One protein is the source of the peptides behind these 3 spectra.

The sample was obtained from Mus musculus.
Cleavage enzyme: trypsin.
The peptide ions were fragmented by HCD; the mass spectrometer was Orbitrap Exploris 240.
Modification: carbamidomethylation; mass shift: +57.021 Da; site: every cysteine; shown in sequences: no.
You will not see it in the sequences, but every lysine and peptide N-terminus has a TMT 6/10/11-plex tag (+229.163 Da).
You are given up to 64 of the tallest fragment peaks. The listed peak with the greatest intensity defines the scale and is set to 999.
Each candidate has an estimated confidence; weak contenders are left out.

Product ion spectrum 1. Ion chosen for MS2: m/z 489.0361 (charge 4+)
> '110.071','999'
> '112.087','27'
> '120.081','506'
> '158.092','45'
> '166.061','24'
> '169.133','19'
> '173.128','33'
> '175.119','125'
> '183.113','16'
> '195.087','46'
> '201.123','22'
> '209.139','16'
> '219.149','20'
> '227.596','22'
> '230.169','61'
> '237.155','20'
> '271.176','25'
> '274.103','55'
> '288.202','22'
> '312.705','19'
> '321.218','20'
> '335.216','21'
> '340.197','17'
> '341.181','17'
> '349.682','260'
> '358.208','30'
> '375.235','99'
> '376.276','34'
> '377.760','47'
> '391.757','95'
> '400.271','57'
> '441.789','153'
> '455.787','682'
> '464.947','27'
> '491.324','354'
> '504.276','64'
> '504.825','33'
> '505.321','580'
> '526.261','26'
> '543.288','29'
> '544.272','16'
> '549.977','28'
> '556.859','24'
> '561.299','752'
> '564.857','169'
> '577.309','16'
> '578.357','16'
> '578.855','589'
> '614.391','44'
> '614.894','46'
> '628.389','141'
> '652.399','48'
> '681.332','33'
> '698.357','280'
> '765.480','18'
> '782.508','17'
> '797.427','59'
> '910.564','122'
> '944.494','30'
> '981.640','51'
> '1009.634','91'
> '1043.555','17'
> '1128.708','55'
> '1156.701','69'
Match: SRPVLQVFVHGESLR, 99%
Marked peaks: 175.12 -> y1, 288.20 -> y2, 375.24 -> y3, 504.28 -> y4, 561.30 -> y5, 698.36 -> y6, 349.68 -> y6 2+, 797.43 -> y7, 944.49 -> y8, 1043.56 -> y9, 237.16 -> b2 2+, 335.22 -> b4 2+, 782.51 -> b5, 391.76 -> b5 2+, 910.56 -> b6, 455.79 -> b6 2+, 1009.63 -> b7, 505.32 -> b7 2+, 1156.70 -> b8, 578.86 -> b8 2+, 628.39 -> b9 2+, 464.95 -> b10 3+, 158.09 -> y1-NH3, 271.18 -> y2-NH3, 358.21 -> y3-NH3, 543.29 -> y5-H2O, 544.27 -> y5-NH3, 681.33 -> y6-NH3, 577.31 -> y10-H2O 2+, 652.40 -> b4-NH3, 765.48 -> b5-NH3, 981.64 -> a7, 1128.71 -> a8, 173.13 -> int. SL-CO, 183.11 -> int. SL-H2O, 195.09 -> int. HG, 201.12 -> int. SL, 274.10 -> int. GES, 110.07 -> Imm-H, 112.09 -> Imm-R-NH3, 120.08 -> Imm-F, 230.17 -> tag ion

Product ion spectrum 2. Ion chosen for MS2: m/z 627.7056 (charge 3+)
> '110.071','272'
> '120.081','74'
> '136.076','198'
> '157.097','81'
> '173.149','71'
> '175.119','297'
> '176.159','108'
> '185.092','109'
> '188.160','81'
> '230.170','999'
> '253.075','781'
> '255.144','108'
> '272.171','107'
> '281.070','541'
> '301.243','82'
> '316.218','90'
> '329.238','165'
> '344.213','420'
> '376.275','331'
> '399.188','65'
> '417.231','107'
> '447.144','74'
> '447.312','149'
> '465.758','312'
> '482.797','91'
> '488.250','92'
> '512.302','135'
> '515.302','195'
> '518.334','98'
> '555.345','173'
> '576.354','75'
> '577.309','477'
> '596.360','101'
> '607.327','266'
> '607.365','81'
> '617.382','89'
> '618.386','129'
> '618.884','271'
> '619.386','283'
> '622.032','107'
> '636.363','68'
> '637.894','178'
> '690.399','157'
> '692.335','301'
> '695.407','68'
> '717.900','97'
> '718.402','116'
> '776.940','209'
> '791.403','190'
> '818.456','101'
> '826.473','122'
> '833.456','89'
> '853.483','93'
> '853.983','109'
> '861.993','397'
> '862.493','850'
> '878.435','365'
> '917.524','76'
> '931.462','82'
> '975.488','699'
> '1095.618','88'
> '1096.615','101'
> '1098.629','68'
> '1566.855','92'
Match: VYDKVQNEAK, 99%
Marked peaks: 376.28 -> y1, 447.31 -> y2, 576.35 -> y3, 690.40 -> y4, 818.46 -> y5, 917.52 -> y6, 637.89 -> y7 2+, 695.41 -> y8 2+, 776.94 -> y9 2+, 329.24 -> b1, 607.33 -> b3, 482.80 -> b4 2+, 596.36 -> b6 2+, 717.90 -> b8 2+, 301.24 -> a1, 622.03 -> precursor-NH3 3+, 136.08 -> Imm-Y, 230.17 -> tag ion, 718.40 -> b8 2+ iso1

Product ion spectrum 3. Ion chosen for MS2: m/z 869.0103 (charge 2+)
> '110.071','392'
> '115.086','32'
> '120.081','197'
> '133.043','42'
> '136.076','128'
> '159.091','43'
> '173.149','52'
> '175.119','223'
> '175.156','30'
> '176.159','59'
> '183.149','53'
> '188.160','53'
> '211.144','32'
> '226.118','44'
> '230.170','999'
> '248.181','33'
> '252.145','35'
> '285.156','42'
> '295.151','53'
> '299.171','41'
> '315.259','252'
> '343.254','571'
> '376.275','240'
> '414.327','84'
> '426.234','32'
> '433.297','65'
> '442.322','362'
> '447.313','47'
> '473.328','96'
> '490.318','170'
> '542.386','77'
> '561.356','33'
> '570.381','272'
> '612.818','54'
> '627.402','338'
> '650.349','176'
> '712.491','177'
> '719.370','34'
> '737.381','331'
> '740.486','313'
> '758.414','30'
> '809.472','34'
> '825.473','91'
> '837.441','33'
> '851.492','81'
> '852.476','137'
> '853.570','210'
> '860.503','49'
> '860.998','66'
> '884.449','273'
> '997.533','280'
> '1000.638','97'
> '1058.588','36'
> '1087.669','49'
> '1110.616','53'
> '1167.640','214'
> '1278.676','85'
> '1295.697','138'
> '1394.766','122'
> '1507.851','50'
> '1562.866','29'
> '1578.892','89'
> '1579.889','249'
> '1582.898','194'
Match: LVQGILFSCGGK, 99%
Marked peaks: 376.28 -> y1, 433.30 -> y2, 490.32 -> y3, 650.35 -> y4, 737.38 -> y5, 884.45 -> y6, 997.53 -> y7, 1110.62 -> y8, 1167.64 -> y9, 1295.70 -> y10, 1394.77 -> y11, 343.25 -> b1, 442.32 -> b2, 570.38 -> b3, 627.40 -> b4, 740.49 -> b5, 853.57 -> b6, 1000.64 -> b7, 1087.67 -> b8, 719.37 -> y5-H2O, 1278.68 -> y10-NH3, 315.26 -> a1, 414.33 -> a2, 542.39 -> a3, 712.49 -> a5, 860.50 -> precursor-NH3 2+, 285.16 -> int. VQG, 299.17 -> int. QGI, 120.08 -> Imm-F, 133.04 -> Imm-C(cam), 230.17 -> tag ion, 861.00 -> precursor-NH3 2+ iso1

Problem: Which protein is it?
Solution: Long-chain-fatty-acid--CoA ligase 5 (Acsl5, Q8JZR0).

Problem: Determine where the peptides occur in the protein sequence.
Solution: LVQGILFSCGGK (314-325), VYDKVQNEAK (358-367), SRPVLQVFVHGESLR (565-579).

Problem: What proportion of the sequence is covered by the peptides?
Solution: Together they cover 37 out of 683 residues (5%).